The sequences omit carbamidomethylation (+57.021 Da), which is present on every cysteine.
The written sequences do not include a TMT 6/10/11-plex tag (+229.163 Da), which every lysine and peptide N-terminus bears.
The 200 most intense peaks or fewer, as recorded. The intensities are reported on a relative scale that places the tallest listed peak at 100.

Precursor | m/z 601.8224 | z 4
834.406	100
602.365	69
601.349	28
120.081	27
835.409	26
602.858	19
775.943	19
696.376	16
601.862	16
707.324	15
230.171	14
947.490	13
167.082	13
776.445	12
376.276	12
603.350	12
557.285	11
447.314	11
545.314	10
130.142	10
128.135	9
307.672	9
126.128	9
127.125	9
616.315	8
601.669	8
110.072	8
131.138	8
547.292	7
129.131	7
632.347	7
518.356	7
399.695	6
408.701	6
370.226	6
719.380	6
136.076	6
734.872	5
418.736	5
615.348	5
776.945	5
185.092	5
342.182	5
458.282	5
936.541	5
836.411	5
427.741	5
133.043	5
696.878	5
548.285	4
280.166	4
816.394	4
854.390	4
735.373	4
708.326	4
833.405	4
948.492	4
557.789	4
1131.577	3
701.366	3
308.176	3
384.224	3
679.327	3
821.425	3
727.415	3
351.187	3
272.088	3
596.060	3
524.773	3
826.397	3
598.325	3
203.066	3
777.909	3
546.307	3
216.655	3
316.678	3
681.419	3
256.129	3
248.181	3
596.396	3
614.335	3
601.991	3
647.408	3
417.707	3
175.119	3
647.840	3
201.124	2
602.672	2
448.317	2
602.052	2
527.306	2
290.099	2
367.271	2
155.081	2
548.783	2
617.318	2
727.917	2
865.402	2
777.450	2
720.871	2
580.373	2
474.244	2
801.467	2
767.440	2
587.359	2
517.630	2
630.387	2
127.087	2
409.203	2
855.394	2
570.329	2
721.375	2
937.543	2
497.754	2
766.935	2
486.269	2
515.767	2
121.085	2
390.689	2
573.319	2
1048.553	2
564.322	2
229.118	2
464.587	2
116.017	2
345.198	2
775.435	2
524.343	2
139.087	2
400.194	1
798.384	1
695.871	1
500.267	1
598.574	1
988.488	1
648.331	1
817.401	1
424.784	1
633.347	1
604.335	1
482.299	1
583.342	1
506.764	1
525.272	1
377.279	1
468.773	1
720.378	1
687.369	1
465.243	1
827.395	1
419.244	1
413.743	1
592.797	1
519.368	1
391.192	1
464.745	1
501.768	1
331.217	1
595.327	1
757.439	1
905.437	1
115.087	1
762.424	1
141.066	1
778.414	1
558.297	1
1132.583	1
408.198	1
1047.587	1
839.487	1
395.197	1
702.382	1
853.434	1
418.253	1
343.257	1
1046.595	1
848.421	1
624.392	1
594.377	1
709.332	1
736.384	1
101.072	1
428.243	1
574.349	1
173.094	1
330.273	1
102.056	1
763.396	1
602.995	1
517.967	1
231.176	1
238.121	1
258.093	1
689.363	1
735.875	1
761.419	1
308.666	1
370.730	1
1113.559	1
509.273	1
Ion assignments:
y_1 +K 376.276
y_2 +A 447.314
y_3 +A 518.356
y_4 +Y 681.419
y_6 +GT 839.487
y_7 +P 936.541
y_7(2+) 468.773
y_8(2+) +K 647.408
y_9(2+) +C 727.415
y_10(2+) +P 775.943
y_10(3+) 517.630
b_1 +T 331.217
b_2 +S 418.253
b_3 +E 547.292
b_4 +C 707.324
b_5 +F 854.390
b_8(2+) +PCK 734.872
y_10-H2O(2+) 766.935
y_10-NH3(2+) 767.440
b_11-H2O(2+) 853.434
a_4 679.327
a_5 826.397
int PGT-H2O 238.121
int PGT 256.129
int PCK 615.348
imm. E 102.056
imm. F 120.081
imm. C(cam) 133.043
imm. Y 136.076
cleaved tag 230.171
reporter 126.128
reporter 127.125
reporter 128.135
reporter 129.131
reporter 130.142
reporter 131.138
imm. F+i 121.085
cleaved tag+i 231.176
y_1+i 377.279
y_2+i 448.317
y_10(3+)+i 517.967
b_4+i 708.326
b_4+2i 709.332
y_9(2+)+i 727.917
b_8(2+)+i 735.373
b_8(2+)+2i 735.875
y_10(2+)+i 776.445
y_10(2+)+2i 776.945
y_10(2+)+3i 777.450
a_5+i 827.395
b_5+i 855.394
y_7+i 937.543
ID: TSECFPCKPGTYAAK
Est. probability: 0.99
Formula: C98[13C]12H173N22[15N]3O30S2
Monoisotopic mass: 2403.2535 Da
Matched intensity: 29%
Bonds covered: 13 of 14
Peptide ends: one end was not made by the enzyme
Residues whose order the peaks leave open: G10-T11

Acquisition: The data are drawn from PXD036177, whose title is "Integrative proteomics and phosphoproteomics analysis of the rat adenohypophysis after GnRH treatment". Sample origin: Rattus norvegicus. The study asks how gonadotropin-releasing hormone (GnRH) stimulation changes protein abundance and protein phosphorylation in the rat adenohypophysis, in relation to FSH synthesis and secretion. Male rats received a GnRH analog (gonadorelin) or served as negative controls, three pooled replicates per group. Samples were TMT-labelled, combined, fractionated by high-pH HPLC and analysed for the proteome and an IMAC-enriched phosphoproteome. Sample details: material: adenohypophysis; multiplexed conditions: negative control and GnRH (gonadorelin) treated. Proteolytic enzyme: trypsin. MS2 spectra: HCD, acquired on Q Exactive HF.